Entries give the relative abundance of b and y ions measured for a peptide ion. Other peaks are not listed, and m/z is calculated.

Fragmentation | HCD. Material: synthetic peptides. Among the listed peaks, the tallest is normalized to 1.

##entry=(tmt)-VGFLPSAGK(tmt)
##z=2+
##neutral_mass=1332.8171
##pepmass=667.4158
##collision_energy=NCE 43
Product m/z & norm. int. & Annotation \\
329.239 & 0.41 & b1+ \\
376.276 & 0.20 & y1+ \\
386.260 & 0.65 & b2+ \\
433.297 & 0.29 & y2+ \\
504.334 & 0.21 & y3+ \\
533.328 & 1.00 & b3+ \\
591.366 & 0.16 & y4+ \\
646.413 & 0.33 & b4+ \\
688.419 & 0.90 & y5+ \\
743.465 & 0.01 & b5+ \\
801.503 & 0.09 & y6+ \\
830.497 & 0.04 & b6+ \\
901.534 & 0.01 & b7+ \\
948.572 & 0.02 & y7+ \\
958.556 & 0.01 & b8+ \\
1005.593 & 0.07 & y8+ \\

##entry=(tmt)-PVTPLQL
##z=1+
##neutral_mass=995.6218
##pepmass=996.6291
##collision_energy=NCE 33
Product m/z & norm. int. & Annotation \\
260.160 & 0.03 & y2+ \\
426.291 & 0.48 & b2+ \\
470.297 & 0.09 & y4+ \\
527.339 & 1.00 & b3+ \\
571.345 & 0.05 & y5+ \\
737.476 & 0.18 & b5+ \\
865.534 & 0.21 & b6+ \\

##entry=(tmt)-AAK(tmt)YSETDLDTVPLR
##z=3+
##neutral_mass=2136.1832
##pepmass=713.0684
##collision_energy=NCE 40
Product m/z & norm. int. & Annotation \\
175.119 & 0.62 & y1+ \\
288.203 & 0.02 & y2+ \\
301.207 & 0.26 & b1+ \\
365.255 & 0.13 & b3++ \\
372.244 & 0.16 & b2+ \\
385.256 & 0.39 & y3+ \\
446.786 & 0.10 & b4++ \\
484.324 & 0.11 & y4+ \\
490.302 & 0.11 & b5++ \\
554.824 & 0.23 & b6++ \\
585.372 & 1.00 & y5+ \\
605.348 & 0.10 & b7++ \\
662.861 & 0.96 & b8++ \\
700.399 & 0.10 & y6+ \\
719.403 & 0.11 & b9++ \\
729.502 & 0.03 & b3+ \\
776.917 & 0.76 & b10++ \\
813.483 & 0.46 & y7+ \\
827.440 & 0.13 & b11++ \\
876.975 & 0.01 & b12++ \\
883.480 & 0.04 & y13++ \\
892.566 & 0.01 & b4+ \\
918.999 & 0.05 & y14++ \\
928.510 & 0.07 & y8+ \\
979.598 & 0.01 & b5+ \\
982.043 & 0.04 & b14++ \\
1029.557 & 0.11 & y9+ \\
1158.600 & 0.05 & y10+ \\
1245.632 & 0.09 & y11+ \\
1324.715 & 0.03 & b8+ \\
1408.695 & 0.11 & y12+ \\
1552.826 & 0.01 & b10+ \\

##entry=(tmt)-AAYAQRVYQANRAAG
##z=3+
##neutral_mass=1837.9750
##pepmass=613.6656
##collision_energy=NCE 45
Product m/z & norm. int. & Annotation \\
147.076 & 0.17 & y2+ \\
301.207 & 0.47 & b1+ \\
372.244 & 0.93 & b2+ \\
374.215 & 0.11 & y4+ \\
445.756 & 0.29 & b6++ \\
488.258 & 0.11 & y5+ \\
495.290 & 0.15 & b7++ \\
535.308 & 1.00 & b3+ \\
553.297 & 0.03 & y10++ \\
559.295 & 0.31 & y6+ \\
576.822 & 0.25 & b8++ \\
606.345 & 0.56 & b4+ \\
617.326 & 0.02 & y11++ \\
640.851 & 0.32 & b9++ \\
652.845 & 0.03 & y12++ \\
676.370 & 0.11 & b10++ \\
687.353 & 0.25 & y7+ \\
733.391 & 0.25 & b11++ \\
734.403 & 0.27 & b5+ \\
769.895 & 0.05 & y14++ \\
850.417 & 0.38 & y8+ \\
949.485 & 0.22 & y9+ \\

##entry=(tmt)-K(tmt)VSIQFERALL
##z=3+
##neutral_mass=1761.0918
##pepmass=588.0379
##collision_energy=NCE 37
Product m/z & norm. int. & Annotation \\
132.102 & 0.07 & y1+ \\
245.186 & 0.07 & y2+ \\
294.218 & 0.28 & b1++ \\
343.752 & 0.20 & b2++ \\
387.268 & 0.47 & b3++ \\
443.810 & 0.23 & b4++ \\
472.324 & 0.13 & y4+ \\
507.839 & 0.62 & b5++ \\
581.373 & 0.26 & b6++ \\
587.428 & 1.00 & b1+ \\
601.367 & 0.05 & y5+ \\
645.895 & 0.27 & b7++ \\
723.945 & 0.05 & b8++ \\
748.435 & 0.16 & y6+ \\
773.529 & 0.03 & b3+ \\
876.494 & 0.15 & y7+ \\
886.613 & 0.04 & b4+ \\
989.578 & 0.08 & y8+ \\
1014.671 & 0.02 & b5+ \\
1076.610 & 0.10 & y9+ \\
1175.678 & 0.10 & y10+ \\

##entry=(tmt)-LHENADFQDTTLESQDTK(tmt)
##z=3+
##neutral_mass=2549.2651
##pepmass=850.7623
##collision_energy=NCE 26
Product m/z & norm. int. & Annotation \\
376.276 & 0.17 & y1+ \\
455.235 & 0.12 & b6++ \\
477.323 & 0.28 & y2+ \\
592.350 & 0.39 & y3+ \\
592.799 & 0.20 & b8++ \\
650.312 & 0.48 & b9++ \\
700.836 & 0.29 & b10++ \\
720.409 & 0.31 & y4+ \\
751.360 & 0.27 & b11++ \\
794.436 & 0.05 & b5+ \\
807.441 & 0.76 & y5+ \\
807.902 & 0.29 & b12++ \\
872.423 & 1.00 & b13++ \\
909.463 & 0.07 & b6+ \\
915.939 & 0.19 & b14++ \\
936.484 & 0.62 & y6+ \\
979.968 & 0.07 & b15++ \\
1037.482 & 0.26 & b16++ \\
1049.568 & 0.31 & y7+ \\
1056.531 & 0.06 & b7+ \\
1150.615 & 0.13 & y8+ \\
1184.590 & 0.05 & b8+ \\
1251.663 & 0.04 & y9+ \\
1299.617 & 0.06 & b9+ \\
1366.690 & 0.05 & y10+ \\

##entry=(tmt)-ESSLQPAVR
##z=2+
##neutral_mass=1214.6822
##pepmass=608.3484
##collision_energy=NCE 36
Product m/z & norm. int. & Annotation \\
175.119 & 0.82 & y1+ \\
274.187 & 0.06 & y2+ \\
345.224 & 0.02 & y3+ \\
359.213 & 0.25 & b1+ \\
442.277 & 0.24 & y4+ \\
446.245 & 0.10 & b2+ \\
533.277 & 0.28 & b3+ \\
570.336 & 0.06 & y5+ \\
646.361 & 0.41 & b4+ \\
683.420 & 0.06 & y6+ \\
770.452 & 0.10 & y7+ \\
774.419 & 1.00 & b5+ \\
857.484 & 0.40 & y8+ \\
871.472 & 0.04 & b6+ \\
942.509 & 0.26 & b7+ \\
1041.578 & 0.14 & b8+ \\

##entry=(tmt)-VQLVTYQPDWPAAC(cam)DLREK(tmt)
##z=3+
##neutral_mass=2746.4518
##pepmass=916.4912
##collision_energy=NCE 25
Product m/z & norm. int. & Annotation \\
329.239 & 0.14 & b1+ \\
376.276 & 0.06 & y1+ \\
387.755 & 0.33 & y4++ \\
457.297 & 0.09 & b2+ \\
505.318 & 0.02 & y2+ \\
560.803 & 0.02 & y7++ \\
570.381 & 0.11 & b3+ \\
644.848 & 0.13 & y9++ \\
669.450 & 0.18 & b4+ \\
737.887 & 1.00 & y10++ \\
770.497 & 0.11 & b5+ \\
774.503 & 0.03 & y4+ \\
843.927 & 0.21 & y12++ \\
889.530 & 0.02 & y5+ \\
933.561 & 0.08 & b6+ \\
989.488 & 0.05 & y14++ \\
1040.012 & 0.13 & y15++ \\
1049.561 & 0.02 & y6+ \\
1061.619 & 0.22 & b7+ \\
1089.546 & 0.08 & y16++ \\
1120.598 & 0.02 & y7+ \\
1146.088 & 0.05 & y17++ \\
1186.599 & 0.02 & b18++ \\
1191.635 & 0.02 & y8+ \\
1210.118 & 0.07 & y18++ \\
1273.699 & 0.34 & b9+ \\
1288.688 & 0.11 & y9+ \\
1459.778 & 0.03 & b10+ \\
1474.767 & 0.02 & y10+ \\
1973.963 & 0.01 & b15+ \\

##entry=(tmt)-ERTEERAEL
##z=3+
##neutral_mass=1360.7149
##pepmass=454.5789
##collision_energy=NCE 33
Product m/z & norm. int. & Annotation \\
132.102 & 0.94 & y1+ \\
258.161 & 0.74 & b2++ \\
308.684 & 0.06 & b3++ \\
359.213 & 0.54 & b1+ \\
373.206 & 0.69 & b4++ \\
424.211 & 0.09 & y7++ \\
437.727 & 0.31 & b5++ \\
488.283 & 0.34 & y4+ \\
502.262 & 0.37 & y8++ \\
617.325 & 1.00 & y5+ \\
746.368 & 0.43 & y6+ \\
847.416 & 0.34 & y7+ \\

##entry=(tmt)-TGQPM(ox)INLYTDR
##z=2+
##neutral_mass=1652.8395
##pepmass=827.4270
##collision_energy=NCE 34
Product m/z & norm. int. & Annotation \\
175.119 & 0.86 & y1+ \\
290.146 & 0.05 & y2+ \\
331.218 & 0.26 & b1+ \\
388.239 & 0.19 & b2+ \\
391.194 & 0.07 & y3+ \\
516.298 & 1.00 & b3+ \\
554.257 & 0.07 & y4+ \\
667.341 & 0.07 & y5+ \\
760.386 & 0.19 & b5+ \\
781.384 & 0.05 & y6+ \\
873.470 & 0.05 & b6+ \\
894.468 & 0.07 & y7+ \\
987.513 & 0.05 & b7+ \\
1138.556 & 0.14 & y9+ \\
1263.661 & 0.05 & b9+ \\
1323.636 & 0.05 & y11+ \\
1479.735 & 0.07 & b11+ \\